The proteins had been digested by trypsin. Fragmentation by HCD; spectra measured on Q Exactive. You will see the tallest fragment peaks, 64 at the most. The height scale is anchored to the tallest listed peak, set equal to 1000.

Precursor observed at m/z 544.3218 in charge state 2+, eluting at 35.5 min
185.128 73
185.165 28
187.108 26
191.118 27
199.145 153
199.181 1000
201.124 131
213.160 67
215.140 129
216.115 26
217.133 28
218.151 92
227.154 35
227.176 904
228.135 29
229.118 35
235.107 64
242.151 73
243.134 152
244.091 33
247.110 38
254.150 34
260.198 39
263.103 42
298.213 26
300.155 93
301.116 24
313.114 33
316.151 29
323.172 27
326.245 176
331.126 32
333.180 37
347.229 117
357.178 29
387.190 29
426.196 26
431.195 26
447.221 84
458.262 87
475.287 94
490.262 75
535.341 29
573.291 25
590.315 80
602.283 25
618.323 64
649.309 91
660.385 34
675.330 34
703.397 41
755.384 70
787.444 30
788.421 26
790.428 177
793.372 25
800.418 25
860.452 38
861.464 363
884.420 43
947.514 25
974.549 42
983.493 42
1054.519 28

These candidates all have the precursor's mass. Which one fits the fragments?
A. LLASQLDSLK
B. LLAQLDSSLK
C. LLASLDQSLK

Candidate C: LLASLDQSLK. For the b and y ions, the match counts are 8 for A, 7 for B and 10 for C.

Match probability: 99%
Ions assigned: 185.128: internal-LA, 199.181: a2, 201.124: internal-SL, 227.176: b2, 229.118: internal-LD, 244.091: internal-DQ, 260.198: y2, 298.213: b3, 313.114: internal-DQS-H2O, 316.151: internal-SLD, 331.126: internal-DQS, 347.229: y3, 357.178: internal-LDQ, 387.190: internal-ASLD, 458.262: y4-NH3, 475.287: y4, 573.291: y5-NH3, 590.315: y5, 703.397: y6, 790.428: y7, 861.464: y8, 974.549: y9